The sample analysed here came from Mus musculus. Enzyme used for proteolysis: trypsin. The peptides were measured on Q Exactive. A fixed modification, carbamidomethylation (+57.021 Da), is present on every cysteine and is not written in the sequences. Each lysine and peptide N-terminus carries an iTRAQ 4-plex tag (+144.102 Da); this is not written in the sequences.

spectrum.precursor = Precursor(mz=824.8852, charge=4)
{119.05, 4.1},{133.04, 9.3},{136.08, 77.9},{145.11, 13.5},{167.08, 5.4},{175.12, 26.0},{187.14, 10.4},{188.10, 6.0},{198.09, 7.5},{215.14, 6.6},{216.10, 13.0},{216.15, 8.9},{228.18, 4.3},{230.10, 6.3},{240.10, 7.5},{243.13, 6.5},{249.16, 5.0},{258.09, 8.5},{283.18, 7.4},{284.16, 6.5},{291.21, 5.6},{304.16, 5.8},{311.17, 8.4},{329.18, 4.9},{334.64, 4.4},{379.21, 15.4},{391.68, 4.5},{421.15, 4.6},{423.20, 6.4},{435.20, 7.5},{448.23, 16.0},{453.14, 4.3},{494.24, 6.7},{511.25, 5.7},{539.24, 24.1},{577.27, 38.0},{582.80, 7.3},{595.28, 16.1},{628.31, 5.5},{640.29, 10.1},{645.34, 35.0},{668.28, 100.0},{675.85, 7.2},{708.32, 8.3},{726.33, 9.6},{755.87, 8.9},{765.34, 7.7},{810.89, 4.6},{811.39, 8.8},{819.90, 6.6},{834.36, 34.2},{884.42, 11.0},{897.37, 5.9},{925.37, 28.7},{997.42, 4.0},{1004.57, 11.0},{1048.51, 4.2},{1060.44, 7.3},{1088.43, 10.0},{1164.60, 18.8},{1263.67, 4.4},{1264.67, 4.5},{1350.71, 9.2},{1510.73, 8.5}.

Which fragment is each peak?
* 175.12 = y1
* 304.16 = y2
* 435.20 = y3
* 645.34 = y5
* 1004.57 = y7
* 1164.60 = y8
* 582.80 = y8 2+
* 1263.67 = y9
* 1350.71 = y10
* 675.85 = y10 2+
* 1510.73 = y11
* 755.87 = y11 2+
* 819.90 = y12 2+
* 884.42 = y13 2+
* 1048.51 = y16 2+
* 216.15 = b1
* 379.21 = b2
* 539.24 = b3
* 668.28 = b4
* 765.34 = b5
* 925.37 = b6
* 1088.43 = b7
* 628.31 = y5-NH3
* 810.89 = y12-H2O 2+
* 811.39 = y12-NH3 2+
* 511.25 = a3
* 640.29 = a4
* 897.37 = a6
* 1060.44 = a7
* 187.14 = int. TL-CO
* 188.10 = int. NT-CO
* 198.09 = int. NT-H2O
* 215.14 = int. TL
* 216.10 = int. NT
* 230.10 = int. PC-CO
* 243.13 = int. LE
* 258.09 = int. PC
* 311.17 = int. INT-H2O
* 329.18 = int. INT
* 421.15 = int. PCY
* 453.14 = int. YCE
* 133.04 = imm. C(cam)
* 136.08 = imm. Y
* 145.11 = intact tag
* 1264.67 = y9 M+1

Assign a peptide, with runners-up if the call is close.
AYCEPCYINTLEQCSVCSKPIMER
Confidence: 99%

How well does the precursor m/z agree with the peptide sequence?
Expected m/z 824.8835; deviation +2.1 ppm.

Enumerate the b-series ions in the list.
b1, b2, b3, b4, b5, b6 and b7.

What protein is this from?
Lipoma-preferred partner homolog (Lpp, Q8BFW7), residues 464 to 487.